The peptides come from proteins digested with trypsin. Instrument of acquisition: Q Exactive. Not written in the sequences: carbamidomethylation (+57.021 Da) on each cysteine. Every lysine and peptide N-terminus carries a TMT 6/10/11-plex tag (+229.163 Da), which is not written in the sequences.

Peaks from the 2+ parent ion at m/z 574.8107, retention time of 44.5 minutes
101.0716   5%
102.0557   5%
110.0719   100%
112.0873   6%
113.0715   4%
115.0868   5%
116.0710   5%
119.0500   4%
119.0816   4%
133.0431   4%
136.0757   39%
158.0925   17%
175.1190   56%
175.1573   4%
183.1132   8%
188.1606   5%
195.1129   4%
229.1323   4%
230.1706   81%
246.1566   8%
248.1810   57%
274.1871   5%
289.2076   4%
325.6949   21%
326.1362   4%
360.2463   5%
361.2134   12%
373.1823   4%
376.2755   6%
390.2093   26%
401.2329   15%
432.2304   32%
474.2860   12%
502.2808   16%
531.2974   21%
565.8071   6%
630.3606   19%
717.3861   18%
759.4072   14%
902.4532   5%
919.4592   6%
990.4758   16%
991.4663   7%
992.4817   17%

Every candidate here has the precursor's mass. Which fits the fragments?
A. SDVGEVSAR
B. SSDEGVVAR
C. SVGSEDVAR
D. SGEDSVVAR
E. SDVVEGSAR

E

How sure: 99%
Ions assigned: {"230.1706": "whole tag", "175.1190": "y1", "432.2304": "b2", "390.2093": "y4", "531.2974": "b3", "630.3606": "b4", "717.3861": "y7", "158.0925": "y1-17", "759.4072": "b5", "246.1566": "y2", "112.0873": "imm(R-17)", "565.8071": "precursor-18^2+", "102.0557": "imm(E)", "289.2076": "a1", "229.1323": "y2-17", "373.1823": "y4-17"}